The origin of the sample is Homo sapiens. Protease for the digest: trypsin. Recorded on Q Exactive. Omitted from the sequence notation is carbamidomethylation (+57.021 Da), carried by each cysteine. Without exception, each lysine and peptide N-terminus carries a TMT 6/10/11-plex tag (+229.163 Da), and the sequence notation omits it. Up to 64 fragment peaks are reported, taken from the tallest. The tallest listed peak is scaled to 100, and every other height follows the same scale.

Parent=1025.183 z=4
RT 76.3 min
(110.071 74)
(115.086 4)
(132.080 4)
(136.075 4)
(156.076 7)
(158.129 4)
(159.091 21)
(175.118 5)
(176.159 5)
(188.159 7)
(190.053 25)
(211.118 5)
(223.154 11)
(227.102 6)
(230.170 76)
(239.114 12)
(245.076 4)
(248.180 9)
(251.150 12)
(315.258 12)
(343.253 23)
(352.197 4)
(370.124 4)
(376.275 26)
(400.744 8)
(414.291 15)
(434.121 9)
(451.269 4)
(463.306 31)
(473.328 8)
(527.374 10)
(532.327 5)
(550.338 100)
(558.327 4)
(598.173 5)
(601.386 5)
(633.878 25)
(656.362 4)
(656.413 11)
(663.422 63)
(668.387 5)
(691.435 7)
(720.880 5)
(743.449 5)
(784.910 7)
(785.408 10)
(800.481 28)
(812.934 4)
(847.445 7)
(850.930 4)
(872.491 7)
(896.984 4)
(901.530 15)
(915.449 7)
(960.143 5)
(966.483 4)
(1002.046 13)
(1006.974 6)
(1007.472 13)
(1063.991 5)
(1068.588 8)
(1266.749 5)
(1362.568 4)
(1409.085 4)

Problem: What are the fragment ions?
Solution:
376.275 y1
463.306 y2
550.338 y3
663.422 y4
800.481 y5
400.744 y5++
901.530 y6
451.269 y6++
343.253 b1
414.291 b2
527.374 b3
656.413 b4
743.449 b5
872.491 b6
656.362 b10++
720.880 b11++
784.910 b12++
223.154 y2-H2O++
532.327 y3-H2O
1068.588 b8-NH3
1006.974 b16-H3PO4++
1063.991 b17-H3PO4++
315.258 a1
211.118 int(TH-CO)
227.102 int(PE)
239.114 int(TH)
251.150 int(HL)
352.197 int(THL)
110.071 H immonium
159.091 W immonium
230.170 tag ion
785.408 b12++ 13C
1007.472 b16-H3PO4++ 13C

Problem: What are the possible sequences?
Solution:
1. IALESEGRPEEQMES[Phospho]DNCS[Phospho]GGDDDWTHLSSK: very high, 99%